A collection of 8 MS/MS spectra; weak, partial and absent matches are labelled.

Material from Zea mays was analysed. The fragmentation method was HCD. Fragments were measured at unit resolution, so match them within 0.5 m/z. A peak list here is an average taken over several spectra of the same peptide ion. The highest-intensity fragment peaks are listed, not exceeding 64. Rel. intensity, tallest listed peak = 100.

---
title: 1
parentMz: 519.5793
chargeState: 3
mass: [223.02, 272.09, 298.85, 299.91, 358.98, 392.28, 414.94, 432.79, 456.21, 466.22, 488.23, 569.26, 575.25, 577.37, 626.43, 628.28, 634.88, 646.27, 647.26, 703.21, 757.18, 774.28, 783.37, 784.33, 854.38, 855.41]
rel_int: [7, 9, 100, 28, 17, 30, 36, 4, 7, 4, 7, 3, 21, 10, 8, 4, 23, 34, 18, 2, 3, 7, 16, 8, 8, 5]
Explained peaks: 272.09 (b2-NH3); 392.28 (y7++); 456.21 (b8++); 466.22 (y13+++); 488.23 (y4); 575.25 (y5); 577.37 (y11++); 626.43 (b12-H2O++ or y12-NH3++); 628.28 (y6-H2O); 634.88 (y12++); 646.27 (y6); 647.26 (y6 isotope); 703.21 (b6); 757.18 (b7-NH3); 774.28 (b7); 783.37 (y7); 784.33 (y7 isotope); 854.38 (y8); 855.41 (y8 isotope)
Possible identities:
1) C[+57.0215]KDNNAAHASEALR | 0.99
Calculated monoisotopic mass: 1555.7161 Da; Protein match: Large ribosomal subunit protein uL16 (RPL10, P45633)

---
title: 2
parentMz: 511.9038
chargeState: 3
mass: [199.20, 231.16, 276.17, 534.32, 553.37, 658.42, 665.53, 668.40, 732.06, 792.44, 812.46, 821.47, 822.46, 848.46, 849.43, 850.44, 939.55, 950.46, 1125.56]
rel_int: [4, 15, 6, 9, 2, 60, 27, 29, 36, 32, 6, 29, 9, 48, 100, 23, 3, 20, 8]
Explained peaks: 665.53 (y10-H2O++); 668.40 (y5-NH3 or b6-H2O); 732.06 (y11++); 821.47 (a7); 848.46 (y6); 849.43 (b7); 850.44 (b7 isotope); 950.46 (a8); 1125.56 (b9)
Possible identities:
1) ADERDVYEFFSR | 0.90
Calculated monoisotopic mass: 1532.6896 Da

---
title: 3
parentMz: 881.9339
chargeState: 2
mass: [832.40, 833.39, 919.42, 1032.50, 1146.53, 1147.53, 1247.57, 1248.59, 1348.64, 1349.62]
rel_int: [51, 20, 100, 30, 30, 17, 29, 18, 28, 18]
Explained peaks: 832.40 (y8); 833.39 (y8 isotope); 919.42 (y9); 1032.50 (y10); 1146.53 (y11); 1147.53 (y11 isotope); 1247.57 (y12); 1248.59 (y12 isotope); 1348.64 (y13); 1349.62 (y13 isotope)
Possible identities:
1) DWLTTNISPDVASSTR | 0.90
Calculated monoisotopic mass: 1761.8533 Da

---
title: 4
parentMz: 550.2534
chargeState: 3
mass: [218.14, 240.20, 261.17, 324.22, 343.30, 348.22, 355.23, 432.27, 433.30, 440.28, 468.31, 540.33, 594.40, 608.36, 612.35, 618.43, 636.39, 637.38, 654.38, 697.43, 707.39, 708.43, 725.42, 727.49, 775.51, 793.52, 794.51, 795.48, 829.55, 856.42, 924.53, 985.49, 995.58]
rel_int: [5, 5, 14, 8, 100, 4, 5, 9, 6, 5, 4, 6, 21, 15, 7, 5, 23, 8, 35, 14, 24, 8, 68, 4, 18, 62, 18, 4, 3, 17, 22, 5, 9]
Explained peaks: 324.22 (b3); 343.30 (y3); 636.39 (b6-H2O); 637.38 (b6-H2O isotope); 654.38 (b6); 697.43 (a7); 707.39 (b7-H2O); 708.43 (b7-H2O isotope); 725.42 (b7); 775.51 (y7-H2O); 793.52 (y7); 794.51 (y7 isotope); 856.42 (b8); 924.53 (y8); 985.49 (b9); 995.58 (y9)
Possible identities:
1) EGHC[+57.0215]GIAMEASYPVK | 0.90
Calculated monoisotopic mass: 1647.7385 Da

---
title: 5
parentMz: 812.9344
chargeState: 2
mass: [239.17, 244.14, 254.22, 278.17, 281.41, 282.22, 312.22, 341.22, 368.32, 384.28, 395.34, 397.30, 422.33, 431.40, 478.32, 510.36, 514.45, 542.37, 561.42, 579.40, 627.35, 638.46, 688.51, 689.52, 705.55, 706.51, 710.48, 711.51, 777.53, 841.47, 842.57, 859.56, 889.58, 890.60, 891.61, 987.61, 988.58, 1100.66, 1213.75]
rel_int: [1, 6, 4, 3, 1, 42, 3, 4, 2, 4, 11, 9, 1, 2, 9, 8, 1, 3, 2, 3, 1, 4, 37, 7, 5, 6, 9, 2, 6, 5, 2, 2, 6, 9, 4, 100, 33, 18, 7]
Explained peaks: 244.14 (b3); 278.17 (y2); 341.22 (b4); 384.28 (a5); 478.32 (y4); 638.46 (b7); 688.51 (y6); 689.52 (y6 isotope); 890.60 (y8); 891.61 (y8 isotope); 987.61 (y9); 988.58 (y9 isotope); 1100.66 (y10); 1213.75 (y11)
Possible identities:
1) DGAPALIPSDPISLMK | 0.99
Calculated monoisotopic mass: 1623.8542 Da

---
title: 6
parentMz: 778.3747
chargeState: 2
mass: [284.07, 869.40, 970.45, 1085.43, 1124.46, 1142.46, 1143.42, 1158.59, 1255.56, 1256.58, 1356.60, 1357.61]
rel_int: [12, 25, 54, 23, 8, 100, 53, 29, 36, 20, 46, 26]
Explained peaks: 284.07 (b3-NH3); 869.40 (y7); 970.45 (y8); 1085.43 (y9); 1124.46 (y10-H2O); 1142.46 (y10); 1143.42 (y10 isotope); 1255.56 (y11); 1256.58 (y11 isotope); 1356.60 (y12); 1357.61 (y12 isotope)
Possible identities:
1) AQTLGDTSSLEFMR | 0.90
Calculated monoisotopic mass: 1554.7348 Da

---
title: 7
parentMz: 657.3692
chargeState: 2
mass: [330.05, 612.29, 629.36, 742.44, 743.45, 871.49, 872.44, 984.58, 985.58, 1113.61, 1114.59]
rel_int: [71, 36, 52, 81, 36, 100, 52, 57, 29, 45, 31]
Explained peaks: 330.05 (b3); 612.29 (y6-NH3); 629.36 (y6); 742.44 (y7); 743.45 (y7 isotope); 871.49 (y8); 872.44 (y8 isotope); 984.58 (y9); 985.58 (y9 isotope); 1113.61 (y10); 1114.59 (y10 isotope)
Possible identities:
1) AEELELQVAALK | 0.90
Calculated monoisotopic mass: 1312.7238 Da

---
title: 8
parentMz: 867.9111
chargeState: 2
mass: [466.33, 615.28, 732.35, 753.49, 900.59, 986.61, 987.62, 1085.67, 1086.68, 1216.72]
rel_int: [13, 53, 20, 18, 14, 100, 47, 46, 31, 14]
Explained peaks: 732.35 (b7-NH3); 986.61 (y10); 987.62 (y10 isotope); 1085.67 (y11); 1086.68 (y11 isotope); 1216.72 (y12)
Possible identities:
1) C[+57.0215]GVDSMVSTVSAVHASK | 0.60